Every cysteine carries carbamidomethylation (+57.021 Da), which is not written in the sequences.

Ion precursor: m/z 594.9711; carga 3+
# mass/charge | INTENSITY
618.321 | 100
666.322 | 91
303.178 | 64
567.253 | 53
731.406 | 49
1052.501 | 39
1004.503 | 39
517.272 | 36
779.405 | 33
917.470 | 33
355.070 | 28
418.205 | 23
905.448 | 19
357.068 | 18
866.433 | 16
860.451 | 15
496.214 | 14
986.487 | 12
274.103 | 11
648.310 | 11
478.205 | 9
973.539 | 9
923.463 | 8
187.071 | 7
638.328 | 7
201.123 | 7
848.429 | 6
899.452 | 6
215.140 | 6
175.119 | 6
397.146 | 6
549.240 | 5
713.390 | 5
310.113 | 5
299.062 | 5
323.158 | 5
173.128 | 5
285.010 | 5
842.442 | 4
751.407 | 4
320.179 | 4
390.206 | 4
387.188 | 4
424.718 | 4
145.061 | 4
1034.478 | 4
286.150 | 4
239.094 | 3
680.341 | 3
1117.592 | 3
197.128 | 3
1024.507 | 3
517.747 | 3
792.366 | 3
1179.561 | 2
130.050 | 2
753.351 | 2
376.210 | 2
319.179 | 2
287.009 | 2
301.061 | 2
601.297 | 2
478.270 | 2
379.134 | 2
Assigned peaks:
- y1 +R, 175.119
- y2 +Q, 303.178
- y3 +D, 418.205
- y4 +V, 517.272
- y5 +T, 618.321
- y6 +L, 731.406
- y7 +E, 860.451
- y8 +G, 917.470
- y9 +S, 1004.503
- y10 +L, 1117.592
- b3 +DGH, 310.113
- b4 +S, 397.146
- b5 +V, 496.214
- b6 +A, 567.253
- b7 +V, 666.322
- b8 +L, 779.405
- b8^2, 390.206
- b9 +S, 866.433
- b10 +G, 923.463
- b11 +E, 1052.501
- y2-17, 286.150
- y5-17, 601.297
- y6-18, 713.390
- y7-18, 842.442
- y8-18, 899.452
- y9-18, 986.487
- b4-18, 379.134
- b5-18, 478.205
- b6-18, 549.240
- b7-18, 648.310
- b9-18, 848.429
- b9-18^2, 424.718
- b10-18, 905.448
- b11-18^2, 517.747
- a2, 145.061
- a7, 638.328
- a8, 751.407
- a11, 1024.507
- internal-LS-28, 173.128
- internal-GE, 187.071
- internal-LT-18, 197.128
- internal-LS, 201.123
- internal-LT, 215.140
- internal-SGE, 274.103
- internal-LSGE, 387.188
Candidate sequences: {"DGHSVAVLSGELTVDQR": "99%"}
Monoisotopic mass: 1781.8908 Da | Mass error: +0.4 ppm | Explained intensity: 89% | Bonds covered: 14 of 16 | Protein match: RNA helicase (LOC113508311, A0A7E5X1L6) | Location: 343-359 | Organism: Trichoplusia ni | Stretches of unproven order: D1-H3

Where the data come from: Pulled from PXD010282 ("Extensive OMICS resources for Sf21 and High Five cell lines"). Species listed for the study: Spodoptera frugiperda and Trichoplusia ni. Sample details: strain: High Five; material: cells; extract: tryptic peptides, high pH reversed-phase prefractionated; method: MaxQuant Andromeda peak list, HCD FTMS. The digest was prepared with trypsin. Charge deconvolution was applied to those fragments whose charge was readable.